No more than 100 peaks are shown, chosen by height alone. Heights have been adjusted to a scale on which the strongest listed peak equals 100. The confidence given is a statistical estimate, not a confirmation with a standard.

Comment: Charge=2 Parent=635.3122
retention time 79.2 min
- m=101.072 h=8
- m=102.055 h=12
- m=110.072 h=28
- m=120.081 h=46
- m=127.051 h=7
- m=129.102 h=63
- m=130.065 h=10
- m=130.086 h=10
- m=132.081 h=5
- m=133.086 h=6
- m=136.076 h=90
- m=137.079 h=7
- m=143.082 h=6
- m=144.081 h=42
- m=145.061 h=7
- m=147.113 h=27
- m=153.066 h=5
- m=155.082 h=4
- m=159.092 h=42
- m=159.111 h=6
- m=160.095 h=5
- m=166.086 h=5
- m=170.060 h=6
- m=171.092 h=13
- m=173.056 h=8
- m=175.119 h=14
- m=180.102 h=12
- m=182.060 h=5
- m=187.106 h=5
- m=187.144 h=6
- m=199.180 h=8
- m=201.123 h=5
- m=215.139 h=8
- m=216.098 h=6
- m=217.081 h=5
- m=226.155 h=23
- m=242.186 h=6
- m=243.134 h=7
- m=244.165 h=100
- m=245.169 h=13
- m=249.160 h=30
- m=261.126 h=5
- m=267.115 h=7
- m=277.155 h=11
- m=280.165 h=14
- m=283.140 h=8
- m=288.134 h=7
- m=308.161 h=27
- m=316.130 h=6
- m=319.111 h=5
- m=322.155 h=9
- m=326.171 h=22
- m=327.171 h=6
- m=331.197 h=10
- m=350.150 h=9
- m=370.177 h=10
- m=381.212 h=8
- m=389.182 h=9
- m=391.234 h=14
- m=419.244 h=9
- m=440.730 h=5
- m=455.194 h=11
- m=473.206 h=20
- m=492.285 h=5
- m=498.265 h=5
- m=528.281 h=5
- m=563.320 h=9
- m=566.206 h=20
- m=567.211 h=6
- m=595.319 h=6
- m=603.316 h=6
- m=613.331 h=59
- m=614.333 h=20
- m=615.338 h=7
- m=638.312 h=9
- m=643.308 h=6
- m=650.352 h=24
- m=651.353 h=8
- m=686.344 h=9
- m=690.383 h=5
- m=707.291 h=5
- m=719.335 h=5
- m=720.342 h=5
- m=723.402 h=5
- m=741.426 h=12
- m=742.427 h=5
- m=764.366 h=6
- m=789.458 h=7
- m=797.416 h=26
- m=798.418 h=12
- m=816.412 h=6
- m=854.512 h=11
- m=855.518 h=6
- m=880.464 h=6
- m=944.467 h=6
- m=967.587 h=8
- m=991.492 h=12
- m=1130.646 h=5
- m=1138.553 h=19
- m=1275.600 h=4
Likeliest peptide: (-17.03)-QTLM(+15.99)FSATFPK (confidence 99%)
Modifications: cyclisation to pyroglutamate on the N-terminus and oxidation on M4; Chemical formula: C59H88N12O17S; Theoretical neutral mass: 1268.6111 Da; Precursor error: -1.0 ppm; Intensity explained: 36%; Order not fixed by the main ion series: Q1-L3
What each peak is:
101.07	immonium Q
120.08	immonium F
129.10	y1-H2O
130.09	y1-NH3
147.11	y1
226.16	y2-H2O
244.17	y2
245.17	y2 M+1
308.16	b3-H2O
326.17	b3
327.17	b3 M+1
391.23	y3
455.19	b4-H2O
473.21	b4
492.29	y4
563.32	y5
603.32	parent-CH4SO(2+)
643.31	b6-CH4SO
650.35	y6
651.35	y6 M+1
797.42	y7
798.42	y7 M+1

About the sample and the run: The biological source of the sample is Drosophila melanogaster. Digestion protease: trypsin. Setup: Q Exactive, HCD.